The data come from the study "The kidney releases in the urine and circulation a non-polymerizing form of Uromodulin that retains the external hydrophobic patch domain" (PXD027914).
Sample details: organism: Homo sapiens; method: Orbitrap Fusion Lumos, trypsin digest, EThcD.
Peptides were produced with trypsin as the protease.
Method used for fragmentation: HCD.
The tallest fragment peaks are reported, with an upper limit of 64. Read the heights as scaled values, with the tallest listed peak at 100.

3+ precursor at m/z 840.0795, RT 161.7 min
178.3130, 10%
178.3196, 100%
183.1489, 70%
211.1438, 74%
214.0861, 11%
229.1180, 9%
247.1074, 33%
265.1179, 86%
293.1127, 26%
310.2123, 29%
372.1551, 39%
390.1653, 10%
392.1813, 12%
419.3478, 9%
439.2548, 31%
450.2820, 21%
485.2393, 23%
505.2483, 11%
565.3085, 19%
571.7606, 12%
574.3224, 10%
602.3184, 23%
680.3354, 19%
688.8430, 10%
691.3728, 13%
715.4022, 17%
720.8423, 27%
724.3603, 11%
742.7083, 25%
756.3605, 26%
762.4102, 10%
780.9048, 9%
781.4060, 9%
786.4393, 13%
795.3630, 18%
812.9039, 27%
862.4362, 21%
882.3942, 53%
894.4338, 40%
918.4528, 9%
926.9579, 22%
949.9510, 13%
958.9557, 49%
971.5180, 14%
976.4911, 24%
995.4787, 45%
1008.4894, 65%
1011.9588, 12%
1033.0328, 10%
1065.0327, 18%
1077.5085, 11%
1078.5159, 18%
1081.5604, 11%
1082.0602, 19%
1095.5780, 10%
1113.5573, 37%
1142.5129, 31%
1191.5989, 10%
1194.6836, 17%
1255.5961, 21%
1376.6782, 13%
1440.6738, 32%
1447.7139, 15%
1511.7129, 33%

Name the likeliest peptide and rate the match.
* EYPLVEYLAGQLM[Oxidation]LSDDDRFK (prob. 99%)

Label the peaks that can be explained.
183.1489	int PL-CO
211.1438	int PL
229.1180	int VE
265.1179	a2
293.1127	b2
310.2123	int PLV
372.1551	b3-H2O
390.1653	b3
392.1813	int VEY
439.2548	int PLVE
450.2820	y3
485.2393	b4-H2O
565.3085	y4
571.7606	y9++
574.3224	a5
602.3184	b5
680.3354	y5
688.8430	y12-CH4SO++
715.4022	int PLVEYL
720.8423	y12++
724.3603	y13-CH4SO++
742.7083	y19+++
756.3605	y13++
780.9048	y14-CH4SO++
781.4060	y14-CH4SO++ isotope
795.3630	y6
812.9039	y14++
882.3942	y7
926.9579	y16-CH4SO++
949.9510	y16-H2O++
958.9557	y16++
976.4911	y17-CH4SO++
995.4787	y8
1008.4894	y17++
1033.0328	y18-CH4SO++
1065.0327	y18++
1078.5159	y9-CH4SO
1081.5604	y19-CH4SO++
1082.0602	y19-CH4SO++ isotope
1113.5573	y19++
1142.5129	y9
1191.5989	y10-CH4SO
1255.5961	y10
1376.6782	y12-CH4SO
1440.6738	y12
1447.7139	y13-CH4SO
1511.7129	y13